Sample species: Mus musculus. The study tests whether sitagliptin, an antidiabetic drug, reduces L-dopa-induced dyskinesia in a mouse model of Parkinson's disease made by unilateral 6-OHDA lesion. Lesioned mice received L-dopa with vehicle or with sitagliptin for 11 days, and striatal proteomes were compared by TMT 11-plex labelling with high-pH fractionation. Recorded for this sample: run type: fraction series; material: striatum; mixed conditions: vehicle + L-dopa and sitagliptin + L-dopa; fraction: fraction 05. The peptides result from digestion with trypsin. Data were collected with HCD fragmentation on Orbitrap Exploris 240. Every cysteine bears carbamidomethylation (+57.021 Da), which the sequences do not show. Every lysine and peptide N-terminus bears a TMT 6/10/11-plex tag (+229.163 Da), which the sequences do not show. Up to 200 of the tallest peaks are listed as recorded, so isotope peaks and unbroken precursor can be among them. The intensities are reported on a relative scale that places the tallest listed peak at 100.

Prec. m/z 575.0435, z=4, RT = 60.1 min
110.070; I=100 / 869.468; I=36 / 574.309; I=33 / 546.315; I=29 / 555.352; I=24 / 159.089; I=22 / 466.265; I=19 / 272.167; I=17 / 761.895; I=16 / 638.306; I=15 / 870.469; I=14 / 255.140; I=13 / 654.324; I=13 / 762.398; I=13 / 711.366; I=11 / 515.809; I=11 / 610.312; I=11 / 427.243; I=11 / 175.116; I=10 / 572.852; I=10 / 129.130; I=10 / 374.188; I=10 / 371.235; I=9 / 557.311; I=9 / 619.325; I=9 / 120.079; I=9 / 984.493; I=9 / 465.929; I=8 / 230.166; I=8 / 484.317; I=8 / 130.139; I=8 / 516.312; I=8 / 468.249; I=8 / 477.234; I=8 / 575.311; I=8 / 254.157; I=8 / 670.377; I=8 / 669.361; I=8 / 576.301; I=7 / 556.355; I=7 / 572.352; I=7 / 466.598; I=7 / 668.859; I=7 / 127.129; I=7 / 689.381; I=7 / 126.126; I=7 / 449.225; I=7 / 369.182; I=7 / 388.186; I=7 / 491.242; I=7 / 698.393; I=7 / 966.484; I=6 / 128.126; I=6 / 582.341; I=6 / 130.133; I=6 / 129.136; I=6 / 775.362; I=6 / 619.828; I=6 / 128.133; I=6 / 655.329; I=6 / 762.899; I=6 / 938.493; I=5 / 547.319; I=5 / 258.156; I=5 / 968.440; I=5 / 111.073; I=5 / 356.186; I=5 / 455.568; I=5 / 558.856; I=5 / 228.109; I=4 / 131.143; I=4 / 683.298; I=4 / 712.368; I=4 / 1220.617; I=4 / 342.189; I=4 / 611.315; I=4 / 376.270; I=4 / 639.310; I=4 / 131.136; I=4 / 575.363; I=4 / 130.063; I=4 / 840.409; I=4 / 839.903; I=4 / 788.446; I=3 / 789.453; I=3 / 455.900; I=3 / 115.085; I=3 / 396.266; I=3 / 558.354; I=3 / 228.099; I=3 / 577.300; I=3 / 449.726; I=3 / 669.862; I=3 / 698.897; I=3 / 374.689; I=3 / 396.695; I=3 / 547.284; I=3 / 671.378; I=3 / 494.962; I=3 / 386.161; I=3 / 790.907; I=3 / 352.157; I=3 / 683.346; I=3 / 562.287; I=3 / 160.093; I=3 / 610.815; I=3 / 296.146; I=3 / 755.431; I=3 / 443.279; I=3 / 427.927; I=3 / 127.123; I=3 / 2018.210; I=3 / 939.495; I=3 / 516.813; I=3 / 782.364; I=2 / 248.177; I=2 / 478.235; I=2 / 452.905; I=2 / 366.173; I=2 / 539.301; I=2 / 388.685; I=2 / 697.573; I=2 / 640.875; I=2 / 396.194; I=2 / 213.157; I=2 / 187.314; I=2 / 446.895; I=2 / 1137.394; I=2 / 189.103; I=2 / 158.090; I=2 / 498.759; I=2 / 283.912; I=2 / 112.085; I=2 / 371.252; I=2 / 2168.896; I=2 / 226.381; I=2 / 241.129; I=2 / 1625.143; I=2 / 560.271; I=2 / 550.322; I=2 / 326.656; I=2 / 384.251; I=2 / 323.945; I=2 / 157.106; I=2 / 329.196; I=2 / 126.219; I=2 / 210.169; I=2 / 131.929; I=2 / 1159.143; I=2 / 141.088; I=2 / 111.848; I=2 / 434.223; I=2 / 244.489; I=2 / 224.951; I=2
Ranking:
1) M[+15.9949]GGFHWVPRDAQDALVPR | 0.99
Elemental formula: C100[13C]4H158N29[15N]O27S | Precursor mass error: -12.6 ppm | Matched intensity: 62% | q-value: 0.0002
Fragment matches: 175.116 (y1), 272.167 (y2), 371.235 (y3), 484.317 (y4), 555.352 (y5), 670.377 (y6), 869.468 (y8), 984.493 (y9), 619.325 (y11^2), 668.859 (y12^2), 761.895 (y13^2), 434.223 (b2), 491.242 (b3), 638.306 (b4), 775.362 (b5), 388.186 (b5^2), 157.106 (y1-H2O), 158.090 (y1-NH3), 254.157 (y2-H2O), 255.140 (y2-NH3), 966.484 (y9-H2O), 562.287 (y10-NH3^2), 1220.617 (y11-NH3), 427.243 (b3-CH4SO), 574.309 (b4-CH4SO), 711.366 (b5-CH4SO), 610.312 (a4), 213.157 (LV internal), 369.182 (PRD internal), 386.161 (AQDA internal), 468.249 (VPRD internal), 539.301 (WVPR internal), 683.298 (PRDAQD internal), 110.070 (imm H), 112.085 (imm R-NH3), 120.079 (imm F), 159.089 (imm W), 230.166 (intact tag), 126.126 (reporter ion), 127.123 (reporter ion), 127.129 (reporter ion), 128.126 (reporter ion), 128.133 (reporter ion), 129.130 (reporter ion), 129.136 (reporter ion), 130.133 (reporter ion), 130.139 (reporter ion), 131.136 (reporter ion), 131.143 (reporter ion), 111.073 (imm H iso1), 160.093 (imm W iso1), 388.685 (b5^2 iso1), 556.355 (y5 iso1), 575.311 (b4-CH4SO iso1), 611.315 (a4 iso1), 619.828 (y11^2 iso1), 639.310 (b4 iso1), 669.361 (y12^2 iso1), 669.862 (y12^2 iso2), 671.378 (y6 iso1), 712.368 (b5-CH4SO iso1), 762.398 (y13^2 iso1), 762.899 (y13^2 iso2), 870.469 (y8 iso1)